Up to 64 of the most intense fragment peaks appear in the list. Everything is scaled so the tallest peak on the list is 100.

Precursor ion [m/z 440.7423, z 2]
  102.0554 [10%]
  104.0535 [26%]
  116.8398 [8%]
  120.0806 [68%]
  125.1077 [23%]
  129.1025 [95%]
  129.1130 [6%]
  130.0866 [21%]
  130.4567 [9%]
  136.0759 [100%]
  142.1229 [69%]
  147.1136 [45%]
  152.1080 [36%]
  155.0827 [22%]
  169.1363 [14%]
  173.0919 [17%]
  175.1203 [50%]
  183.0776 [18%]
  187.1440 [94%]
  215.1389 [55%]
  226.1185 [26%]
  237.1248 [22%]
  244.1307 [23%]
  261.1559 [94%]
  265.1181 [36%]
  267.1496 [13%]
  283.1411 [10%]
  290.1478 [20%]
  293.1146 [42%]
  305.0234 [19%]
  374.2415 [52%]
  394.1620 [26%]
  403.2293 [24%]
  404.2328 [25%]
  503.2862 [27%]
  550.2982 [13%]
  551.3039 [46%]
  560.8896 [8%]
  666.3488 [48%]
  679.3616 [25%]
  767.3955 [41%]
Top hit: LTYEINK (prob. 99%)
Mods: none | Theoretical neutral mass: 879.4702 Da | Precursor error: -0.2 ppm | Bond coverage: 6 of 6 | Source protein: Isopentenyl-diphosphate delta-isomerase (fni, P50740) | Taxon: Bacillus subtilis | Order not fixed by the main ion series: none
Assigned peaks: imm Y (136.0759) | y1-18 (129.1025) | a2 (187.1440) | y2 (261.1559) | b2 (215.1389) | y3 (374.2415) | y5 (666.3488) | y1 (147.1136) | int YE (293.1146) | y6 (767.3955) | int TY (265.1181) | y4 (503.2862) | int TYE (394.1620) | y2-17 (244.1307) | int TY-28 (237.1248) | y1-17 (130.0866) | imm E (102.0554)

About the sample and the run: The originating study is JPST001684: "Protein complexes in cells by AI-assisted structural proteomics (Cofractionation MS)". Sample organism: Bacillus subtilis subsp. subtilis str. 168. Conditions of this sample: strain: 168. Digestion enzyme: trypsin. MS used: Q Exactive.